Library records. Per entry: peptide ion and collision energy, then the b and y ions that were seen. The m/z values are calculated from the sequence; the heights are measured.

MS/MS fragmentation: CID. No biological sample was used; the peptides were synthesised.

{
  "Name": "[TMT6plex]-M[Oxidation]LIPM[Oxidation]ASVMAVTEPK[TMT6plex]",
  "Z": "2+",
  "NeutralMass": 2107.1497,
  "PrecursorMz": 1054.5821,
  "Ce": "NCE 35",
  "mz": [473.328, 1506.793, 603.374, 1505.791, 703.419, 490.290, 1004.565, 376.276, 377.206, 602.371, 704.872, 802.487, 873.524, 1005.531, 1190.665, 1635.836, 1104.599, 1405.745, 1618.875],
  "abundance": [999, 999, 922, 845, 307, 230, 230, 154, 154, 154, 154, 154, 154, 154, 154, 154, 77, 77, 77],
  "label": ["y2", "b12", "b3", "y12", "y4", "b2", "y7", "y1", "b1", "y3", "y11²⁺", "y5", "y6", "b7", "y9", "b13", "b8", "b11", "y13"]
}

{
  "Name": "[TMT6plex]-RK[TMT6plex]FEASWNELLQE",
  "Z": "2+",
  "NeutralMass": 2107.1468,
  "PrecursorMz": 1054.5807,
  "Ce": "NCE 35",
  "mz": [981.054, 803.941, 860.483, 917.025, 739.419, 1019.640, 861.949, 1090.677, 890.598, 1018.484, 1833.042, 682.398, 1606.874, 1719.958, 931.452, 1177.709, 1363.789, 1477.832, 386.271, 502.287, 589.358, 743.529, 1722.890, 745.373, 1089.521, 1218.564],
  "abundance": [999, 969, 829, 579, 290, 170, 80, 70, 60, 60, 60, 50, 50, 40, 30, 30, 30, 30, 20, 20, 20, 20, 20, 10, 10, 10],
  "label": ["b12²⁺", "b9²⁺", "b10²⁺", "b11²⁺", "b8²⁺", "b4", "y12²⁺", "b5", "b3", "y8", "b11", "b7²⁺", "b9", "b10", "y7", "b6", "b7", "b8", "b1", "y4", "b6²⁺", "b2", "y12", "y6", "y9", "y10"]
}

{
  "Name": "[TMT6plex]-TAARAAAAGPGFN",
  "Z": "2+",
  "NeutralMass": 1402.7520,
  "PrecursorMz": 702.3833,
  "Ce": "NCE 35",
  "mz": [636.357, 562.822, 913.542, 970.563, 842.505, 434.203, 491.225, 331.218, 485.785, 771.467, 457.274, 1073.549, 534.312, 629.393, 1124.637, 562.262, 402.255, 421.756, 473.292, 633.299, 931.474, 1002.512, 280.129, 466.241, 775.373],
  "abundance": [999, 340, 220, 220, 150, 120, 120, 100, 100, 90, 80, 80, 60, 50, 50, 40, 30, 30, 30, 30, 30, 30, 20, 10, 10],
  "label": ["b12²⁺", "b11²⁺", "b8", "b9", "b7", "y4", "y5", "b1", "b9²⁺", "b6", "b8²⁺", "y12", "b10²⁺", "b4", "b11", "y6", "b2", "b7²⁺", "b3", "y7", "y10", "y11", "y2", "y10²⁺", "y9"]
}

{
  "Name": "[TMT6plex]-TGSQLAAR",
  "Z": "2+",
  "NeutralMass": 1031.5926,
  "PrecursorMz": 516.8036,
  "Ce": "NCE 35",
  "mz": [787.451, 858.488, 603.330, 716.414, 702.389, 175.119, 475.271, 331.218, 430.277, 317.193, 388.239, 645.368, 558.336, 246.156, 323.188, 215.642, 279.672, 351.698],
  "abundance": [999, 929, 909, 659, 599, 569, 230, 170, 170, 160, 140, 120, 110, 70, 30, 20, 20, 10],
  "label": ["b6", "b7", "b4", "b5", "y7", "y1", "b3", "b1", "y4", "y3", "b2", "y6", "y5", "y2", "y6²⁺", "y4²⁺", "y5²⁺", "y7²⁺"]
}

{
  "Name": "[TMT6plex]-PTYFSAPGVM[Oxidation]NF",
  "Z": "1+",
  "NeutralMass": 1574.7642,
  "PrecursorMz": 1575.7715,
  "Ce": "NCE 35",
  "mz": [896.472, 1149.614, 825.434, 738.402, 680.307, 1296.650, 1410.693, 591.334, 1050.546, 993.524, 751.344, 1148.508],
  "abundance": [999, 430, 370, 220, 150, 120, 120, 110, 80, 30, 20, 10],
  "label": ["b6", "b9", "b5", "b4", "y6", "b10", "b11", "b3", "b8", "b7", "y7", "y10"]
}

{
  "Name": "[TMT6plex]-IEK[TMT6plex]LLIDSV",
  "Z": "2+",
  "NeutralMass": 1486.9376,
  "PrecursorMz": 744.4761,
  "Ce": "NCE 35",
  "mz": [642.421, 528.365, 584.907, 685.937, 472.297, 1016.655, 1145.698, 343.254, 942.639, 1055.723],
  "abundance": [999, 230, 210, 140, 110, 20, 20, 10, 10, 10],
  "label": ["b7²⁺", "b5²⁺", "b6²⁺", "b8²⁺", "b2", "y7", "y8", "b1", "b4", "b5"]
}

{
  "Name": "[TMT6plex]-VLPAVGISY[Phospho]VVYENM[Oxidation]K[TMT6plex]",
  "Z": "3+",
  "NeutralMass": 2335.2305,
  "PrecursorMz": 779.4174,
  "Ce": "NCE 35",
  "mz": [637.354, 929.460, 766.502, 879.586, 376.276, 785.875, 709.481, 465.234, 523.311, 1028.528, 1407.785, 1308.717, 442.323, 729.333, 1209.648, 610.413, 514.768, 966.619, 685.817, 564.302, 1127.597, 329.239, 814.386, 899.438, 319.181, 539.375, 863.920, 1004.507, 1370.626],
  "abundance": [999, 879, 794, 686, 493, 265, 253, 241, 229, 229, 193, 156, 120, 120, 120, 96, 84, 84, 72, 60, 60, 36, 36, 36, 24, 24, 24, 12, 12],
  "label": ["y3", "y5", "b6", "b7", "y1", "y10²⁺", "b5", "y5²⁺", "y2", "y6", "b11", "b10", "b2", "y9²⁺", "b9", "b4", "y6²⁺", "b8", "y8²⁺", "y7²⁺", "y7", "b1", "y11²⁺", "y13²⁺", "y3²⁺", "b3", "y12²⁺", "y15²⁺", "y8"]
}

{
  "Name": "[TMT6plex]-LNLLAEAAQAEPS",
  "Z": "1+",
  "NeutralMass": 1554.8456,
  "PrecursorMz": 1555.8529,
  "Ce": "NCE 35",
  "mz": [1353.758, 1153.678, 1224.715, 1025.619, 954.582, 883.545, 683.465, 754.502, 570.381, 457.297, 1450.810],
  "abundance": [999, 330, 330, 250, 240, 230, 120, 110, 50, 20, 20],
  "label": ["b11", "b9", "b10", "b8", "b7", "b6", "b4", "b5", "b3", "b2", "b12"]
}

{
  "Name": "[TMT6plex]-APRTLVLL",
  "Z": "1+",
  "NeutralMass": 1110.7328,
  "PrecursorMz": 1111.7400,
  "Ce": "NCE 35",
  "mz": [980.645, 811.540, 867.561, 554.361, 768.493, 655.409, 714.487, 398.260],
  "abundance": [999, 689, 390, 200, 140, 80, 20, 10],
  "label": ["b7", "y7", "b6", "b3", "b5", "b4", "y6", "b2"]
}

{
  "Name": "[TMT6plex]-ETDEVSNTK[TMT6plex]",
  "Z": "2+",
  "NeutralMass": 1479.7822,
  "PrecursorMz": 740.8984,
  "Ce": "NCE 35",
  "mz": [575.287, 906.509, 678.398, 704.330, 777.467, 803.398, 1122.584, 359.213, 376.276, 591.366, 1021.536, 477.323, 1004.473, 1105.521, 460.260, 890.430, 339.703, 389.237, 511.272, 561.796],
  "abundance": [999, 799, 490, 430, 370, 320, 260, 230, 190, 160, 140, 130, 110, 110, 90, 80, 10, 10, 10, 10],
  "label": ["b3", "y6", "y4", "b4", "y5", "b5", "y8", "b1", "y1", "y3", "y7", "y2", "b7", "b8", "b2", "b6", "y4²⁺", "y5²⁺", "y7²⁺", "y8²⁺"]
}

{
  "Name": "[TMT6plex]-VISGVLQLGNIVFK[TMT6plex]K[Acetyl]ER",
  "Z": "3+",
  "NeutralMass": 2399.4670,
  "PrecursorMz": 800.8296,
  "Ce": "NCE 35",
  "mz": [685.445, 1036.625, 980.083, 1113.685, 1077.662, 926.587, 978.593, 586.376, 1361.810, 329.239, 681.409, 936.567, 442.323, 737.951, 858.522, 1039.671, 529.355, 831.525, 964.111, 1474.894, 652.898, 474.267, 539.335, 1210.736, 1190.746, 1096.693, 1304.789, 489.800, 595.877, 1323.820, 908.056, 1049.164, 1602.953, 1422.888, 416.266, 798.529, 801.980, 1716.037, 304.162, 1569.957],
  "abundance": [999, 909, 569, 539, 529, 470, 380, 340, 320, 300, 260, 240, 230, 230, 190, 160, 140, 140, 140, 130, 120, 110, 110, 110, 100, 90, 90, 70, 60, 60, 50, 50, 50, 40, 30, 30, 30, 30, 20, 20],
  "label": ["b5", "y16²⁺", "y15²⁺", "b16²⁺", "y6", "b7", "y5", "b4", "y9", "b1", "y9²⁺", "y14²⁺", "b2", "y10²⁺", "y12²⁺", "b8", "b3", "y4", "b14²⁺", "y10", "y8²⁺", "y3", "y6²⁺", "b10", "y7", "b9", "y8", "y5²⁺", "y7²⁺", "b11", "y13²⁺", "b15²⁺", "y11", "b12", "y4²⁺", "b6", "y11²⁺", "y12", "y2", "b13"]
}